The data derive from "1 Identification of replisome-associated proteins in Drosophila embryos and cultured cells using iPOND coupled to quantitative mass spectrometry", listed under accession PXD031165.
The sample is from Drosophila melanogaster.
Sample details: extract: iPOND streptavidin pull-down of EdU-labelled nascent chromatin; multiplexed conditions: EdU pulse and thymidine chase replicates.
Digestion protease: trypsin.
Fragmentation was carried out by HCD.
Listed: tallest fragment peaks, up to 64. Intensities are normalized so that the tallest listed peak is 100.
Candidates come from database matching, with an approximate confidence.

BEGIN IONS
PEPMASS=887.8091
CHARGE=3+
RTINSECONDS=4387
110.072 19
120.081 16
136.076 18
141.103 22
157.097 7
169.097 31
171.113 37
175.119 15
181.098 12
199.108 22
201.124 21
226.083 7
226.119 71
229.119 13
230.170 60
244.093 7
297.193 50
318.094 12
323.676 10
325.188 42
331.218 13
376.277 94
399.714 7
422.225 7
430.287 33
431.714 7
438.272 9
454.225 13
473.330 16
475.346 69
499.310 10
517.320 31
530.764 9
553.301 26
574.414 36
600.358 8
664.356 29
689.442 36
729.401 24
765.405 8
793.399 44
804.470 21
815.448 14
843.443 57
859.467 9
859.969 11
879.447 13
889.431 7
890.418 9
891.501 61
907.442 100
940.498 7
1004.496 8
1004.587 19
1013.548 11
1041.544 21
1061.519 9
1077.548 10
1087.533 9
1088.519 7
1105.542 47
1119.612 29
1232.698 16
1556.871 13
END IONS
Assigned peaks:
  376.28 y1 +K[TMT6plex]
  475.35 y2 +V
  574.41 y3 +V
  689.44 y4 +D
  804.47 y5 +D
  891.50 y6 +S
  1004.59 y7 +I
  1119.61 y8 +D
  1232.70 y9 +I
  1556.87 y13
  331.22 b1 +[TMT6plex]-T
  430.29 b2 +V
  517.32 b3 +S
  664.36 b4 +M[Oxidation]
  793.40 b5 +E
  907.44 b6 +N
  1004.50 b7 +P
  1105.54 b8 +T
  499.31 b3-18
  600.36 b4-64
  729.40 b5-64
  843.44 b6-64
  889.43 b6-18
  890.42 b6-17
  940.50 b7-64
  1041.54 b8-64
  1087.53 b8-18
  1088.52 b8-17
  765.41 a5
  879.45 a6
  1077.55 a8
  141.10 int(PA-28)
  157.10 int(GV)
  169.10 int(PA)
  171.11 int(PT-28)
  181.10 int(PT-18)
  199.11 int(PT)
  201.12 int(IS)
  226.08 int(EN-18)
  226.12 int(PAG)
  229.12 int(ID)
  244.09 int(EN)
  318.09 int(SDD)
  325.19 int(PAGV)
  438.27 int(PAGVI)
  553.30 int(PAGVID)
  230.17 whole tag
ID: [TMT6plex]-TVSM[Oxidation]ENPTPAGVIDISDDVVK[TMT6plex]
Conf.: firm
Molecular formula: C109[13C]8H195N25[15N]2O40S | Precursor error: +2.6 ppm | Intensity explained: 84% | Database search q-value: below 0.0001 | Organism: Drosophila melanogaster | Observed mass: 2660.405 Da